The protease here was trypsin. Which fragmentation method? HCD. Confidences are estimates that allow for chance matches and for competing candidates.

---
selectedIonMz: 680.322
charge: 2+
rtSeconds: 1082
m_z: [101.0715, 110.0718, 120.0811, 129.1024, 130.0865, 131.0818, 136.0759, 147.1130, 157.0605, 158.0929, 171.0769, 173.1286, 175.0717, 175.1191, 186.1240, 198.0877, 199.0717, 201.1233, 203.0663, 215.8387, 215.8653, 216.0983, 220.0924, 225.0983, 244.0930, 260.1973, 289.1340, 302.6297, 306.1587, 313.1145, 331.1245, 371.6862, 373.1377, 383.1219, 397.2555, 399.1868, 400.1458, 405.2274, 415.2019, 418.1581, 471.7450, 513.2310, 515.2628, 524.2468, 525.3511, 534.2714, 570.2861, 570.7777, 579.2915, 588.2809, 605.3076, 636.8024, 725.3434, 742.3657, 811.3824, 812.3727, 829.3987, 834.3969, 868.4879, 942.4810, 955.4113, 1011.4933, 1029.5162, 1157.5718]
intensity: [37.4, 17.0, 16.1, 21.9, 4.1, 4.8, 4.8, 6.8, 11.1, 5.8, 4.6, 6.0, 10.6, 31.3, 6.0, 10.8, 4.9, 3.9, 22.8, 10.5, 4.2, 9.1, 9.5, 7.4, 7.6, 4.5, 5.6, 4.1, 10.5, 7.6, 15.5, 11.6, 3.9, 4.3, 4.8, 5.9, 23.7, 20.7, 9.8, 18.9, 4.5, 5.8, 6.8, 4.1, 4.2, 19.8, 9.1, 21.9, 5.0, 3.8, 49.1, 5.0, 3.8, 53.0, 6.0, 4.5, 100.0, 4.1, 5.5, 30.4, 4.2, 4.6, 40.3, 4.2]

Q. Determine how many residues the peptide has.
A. Residue count: 12.

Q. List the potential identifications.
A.
#1 SDQSLSHAEVMR (confident, 99%)

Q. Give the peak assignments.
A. 175.1191 (y1), 306.1587 (y2), 405.2274 (y3), 534.2714 (y4), 605.3076 (y5), 742.3657 (y6), 371.6862 (y6^2+), 829.3987 (y7), 415.2019 (y7^2+), 942.4810 (y8), 471.7450 (y8^2+), 1029.5162 (y9), 515.2628 (y9^2+), 1157.5718 (y10), 579.2915 (y10^2+), 636.8024 (y11^2+), 203.0663 (b2), 331.1245 (b3), 418.1581 (b4), 955.4113 (b9), 158.0929 (y1-17), 289.1340 (y2-17), 588.2809 (y5-17), 725.3434 (y6-17), 811.3824 (y7-18), 812.3727 (y7-17), 570.2861 (y10-18^2+), 570.7777 (y10-17^2+), 313.1145 (b3-18), 400.1458 (b4-18), 513.2310 (b5-18), 175.0717 (a2), 173.1286 (int(SL-28)), 198.0877 (int(QS-18)), 201.1233 (int(SL)), 216.0983 (int(QS)), 225.0983 (int(SH)), 244.0930 (int(DQ)), 101.0715 (imm. Q), 110.0718 (imm. H)